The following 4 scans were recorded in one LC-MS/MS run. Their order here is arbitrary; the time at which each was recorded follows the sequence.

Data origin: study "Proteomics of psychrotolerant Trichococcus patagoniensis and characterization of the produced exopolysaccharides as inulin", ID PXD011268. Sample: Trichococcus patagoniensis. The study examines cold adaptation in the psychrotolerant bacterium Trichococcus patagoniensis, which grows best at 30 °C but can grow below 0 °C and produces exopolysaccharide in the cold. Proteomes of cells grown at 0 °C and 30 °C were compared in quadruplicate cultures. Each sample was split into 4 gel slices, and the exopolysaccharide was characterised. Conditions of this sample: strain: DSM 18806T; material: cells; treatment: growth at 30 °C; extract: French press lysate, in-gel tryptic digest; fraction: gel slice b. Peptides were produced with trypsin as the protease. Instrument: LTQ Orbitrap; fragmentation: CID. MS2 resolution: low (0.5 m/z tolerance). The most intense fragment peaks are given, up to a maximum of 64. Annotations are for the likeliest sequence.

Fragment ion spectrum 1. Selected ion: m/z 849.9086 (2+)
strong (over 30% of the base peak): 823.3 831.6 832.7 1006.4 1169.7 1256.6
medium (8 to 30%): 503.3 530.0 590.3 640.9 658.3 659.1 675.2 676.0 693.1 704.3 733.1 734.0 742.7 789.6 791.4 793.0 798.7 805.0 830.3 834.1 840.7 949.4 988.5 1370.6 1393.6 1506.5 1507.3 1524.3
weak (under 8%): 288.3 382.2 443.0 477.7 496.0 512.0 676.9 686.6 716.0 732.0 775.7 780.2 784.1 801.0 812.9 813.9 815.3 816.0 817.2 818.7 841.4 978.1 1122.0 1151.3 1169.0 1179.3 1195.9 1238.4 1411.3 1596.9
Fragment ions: 288.3 = y2, 443.0 = b4, 503.3 = y4, 530.0 = b5, 590.3 = y5, 675.2 = b6-H2O, 676.0 = b6-NH3, 676.9 = b6-NH3 13C, 693.1 = b6, 704.3 = y6, 733.1 = b7-NH3, 734.0 = y14-H2O++, 742.7 = y14++, 791.4 = y7, 823.3 = a8, 830.3 = y8-H2O, 840.7 = p-H2O++, 949.4 = y9, 988.5 = y10-H2O, 1006.4 = y10, 1169.7 = y11, 1179.3 = b12-NH3, 1238.4 = y12-H2O, 1256.6 = y12, 1370.6 = y13, 1393.6 = b14-H2O, 1506.5 = b15-H2O
Sequence: ITNNSYGTGSNSSQLR
Est. probability: 99%
Elution time: 14.4 minutes

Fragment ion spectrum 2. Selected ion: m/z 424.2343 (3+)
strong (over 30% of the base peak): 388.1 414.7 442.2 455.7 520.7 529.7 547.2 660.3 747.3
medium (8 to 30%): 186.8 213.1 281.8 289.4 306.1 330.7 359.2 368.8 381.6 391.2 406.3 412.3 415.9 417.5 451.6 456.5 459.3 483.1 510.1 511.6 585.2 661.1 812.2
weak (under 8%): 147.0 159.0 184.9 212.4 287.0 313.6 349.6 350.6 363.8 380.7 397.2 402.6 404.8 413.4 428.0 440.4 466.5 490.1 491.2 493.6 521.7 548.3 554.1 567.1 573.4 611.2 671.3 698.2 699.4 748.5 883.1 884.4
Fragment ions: 213.1 = b2, 306.1 = b8++, 330.7 = y6++, 359.2 = y7++, 388.1 = y3, 442.2 = b11++, 451.6 = y10++, 459.3 = y4, 529.7 = y12++, 554.1 = b7, 573.4 = y5, 611.2 = b8, 660.3 = y6, 661.1 = y6 13C, 698.2 = b9, 812.2 = b10
Sequence: VIGVGGAGSNAVNR
Est. probability: 99%
Elution time: 16.9 minutes

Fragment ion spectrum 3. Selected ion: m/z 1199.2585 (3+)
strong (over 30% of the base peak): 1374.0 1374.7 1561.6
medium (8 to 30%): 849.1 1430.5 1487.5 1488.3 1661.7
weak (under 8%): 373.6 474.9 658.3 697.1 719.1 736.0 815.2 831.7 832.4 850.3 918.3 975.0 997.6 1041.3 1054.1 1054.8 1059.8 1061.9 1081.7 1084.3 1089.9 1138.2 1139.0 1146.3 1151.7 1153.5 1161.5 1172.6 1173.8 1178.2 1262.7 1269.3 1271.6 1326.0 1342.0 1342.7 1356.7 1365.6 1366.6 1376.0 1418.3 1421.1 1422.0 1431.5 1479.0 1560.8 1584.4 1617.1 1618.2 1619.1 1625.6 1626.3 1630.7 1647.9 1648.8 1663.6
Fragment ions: 736.0 = b6, 849.1 = b7, 975.0 = y19++, 1146.3 = y23++, 1153.5 = y12, 1271.6 = b23++, 1374.0 = y27++, 1430.5 = y28++, 1487.5 = y29++, 1561.6 = y30++, 1625.6 = y31++, 1647.9 = b31++, 1661.7 = y32++
Sequence: NC[Carbamidomethyl]AEFNIPLMDIGTANQGIVHM[Oxidation]VGPELGATQPGK
Est. probability: 95%
Elution time: 47.1 minutes

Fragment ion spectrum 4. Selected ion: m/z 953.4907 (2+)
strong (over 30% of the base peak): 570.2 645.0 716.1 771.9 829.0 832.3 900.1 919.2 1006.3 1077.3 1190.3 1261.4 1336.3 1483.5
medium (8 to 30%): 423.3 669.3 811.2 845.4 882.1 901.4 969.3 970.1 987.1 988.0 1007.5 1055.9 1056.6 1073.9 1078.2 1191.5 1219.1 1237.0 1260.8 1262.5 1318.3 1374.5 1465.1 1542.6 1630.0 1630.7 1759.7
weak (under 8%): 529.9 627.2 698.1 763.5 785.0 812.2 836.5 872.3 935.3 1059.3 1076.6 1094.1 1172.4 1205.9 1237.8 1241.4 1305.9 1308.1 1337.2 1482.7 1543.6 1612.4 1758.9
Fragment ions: 423.3 = y3, 570.2 = y4, 627.2 = b6-H2O, 645.0 = b6, 669.3 = y5, 698.1 = b7-H2O, 716.1 = b7, 771.9 = y14++, 811.2 = b8-H2O, 812.2 = b8-H2O 13C, 829.0 = b8, 832.3 = y6, 845.4 = y15++, 872.3 = a9, 882.1 = b9-H2O, 900.1 = b9, 919.2 = y7, 969.3 = b10-H2O, 970.1 = b10-H2O 13C, 987.1 = b10, 988.0 = b10 13C, 1006.3 = y8, 1059.3 = y9-H2O, 1077.3 = y9, 1078.2 = y9 13C, 1172.4 = y10-H2O, 1190.3 = y10, 1191.5 = y10 13C, 1261.4 = y11, 1262.5 = y11 13C, 1318.3 = b13-H2O, 1336.3 = b13, 1337.2 = b13 13C, 1374.5 = y12, 1483.5 = b14, 1542.6 = y14, 1543.6 = y14 13C, 1612.4 = b15-H2O, 1630.7 = b15, 1759.7 = b16
Sequence: DTFPAIALASSYVFFEK
Est. probability: 99%
Elution time: 57.2 minutes